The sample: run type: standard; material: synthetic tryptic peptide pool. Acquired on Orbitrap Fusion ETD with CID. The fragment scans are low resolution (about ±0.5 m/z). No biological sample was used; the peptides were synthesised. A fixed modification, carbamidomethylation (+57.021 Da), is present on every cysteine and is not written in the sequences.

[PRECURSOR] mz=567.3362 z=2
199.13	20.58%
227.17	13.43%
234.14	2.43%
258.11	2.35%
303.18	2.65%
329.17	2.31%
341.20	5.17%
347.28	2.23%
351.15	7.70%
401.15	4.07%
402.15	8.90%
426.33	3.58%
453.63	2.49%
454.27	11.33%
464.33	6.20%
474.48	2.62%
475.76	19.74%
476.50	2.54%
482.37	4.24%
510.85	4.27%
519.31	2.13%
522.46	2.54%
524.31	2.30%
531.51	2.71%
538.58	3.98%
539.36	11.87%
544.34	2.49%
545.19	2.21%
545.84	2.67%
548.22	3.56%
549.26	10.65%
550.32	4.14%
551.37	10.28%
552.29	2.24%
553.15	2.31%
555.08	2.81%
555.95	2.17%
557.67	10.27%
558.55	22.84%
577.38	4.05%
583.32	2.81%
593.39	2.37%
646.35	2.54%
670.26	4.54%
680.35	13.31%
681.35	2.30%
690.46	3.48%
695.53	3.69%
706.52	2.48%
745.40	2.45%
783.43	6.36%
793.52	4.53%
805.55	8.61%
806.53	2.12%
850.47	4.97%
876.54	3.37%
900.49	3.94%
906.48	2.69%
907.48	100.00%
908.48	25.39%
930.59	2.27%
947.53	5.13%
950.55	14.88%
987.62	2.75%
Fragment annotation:
- y2 +SK, 234.14
- y3 +L, 347.28
- y5 +GF, 551.37
- y6 +E, 680.35
- y7 +L, 793.52
- y8 +G, 850.47
- y9 +G, 907.48
- b2 +LI, 227.17
- b4 +GG, 341.20
- b5 +L, 454.27
- b6 +E, 583.32
- b9 +GFL, 900.49
- b10 +S, 987.62
- y3-H2O, 329.17
- a2, 199.13
- precursor-H2O 2+, 558.55
- y5 isotope, 552.29
- y6 isotope, 681.35
- y9 isotope, 908.48
Peptide: LIGGLEGFLSK
P(correct): 99%
Other candidates: none close
Modifications: none | Monoisotopic mass: 1132.6492 Da | Intensity explained: 54% | Bonds covered: 8 of 10 | Observed mass: 1132.658 Da | Peptide ends: one end was not made by the enzyme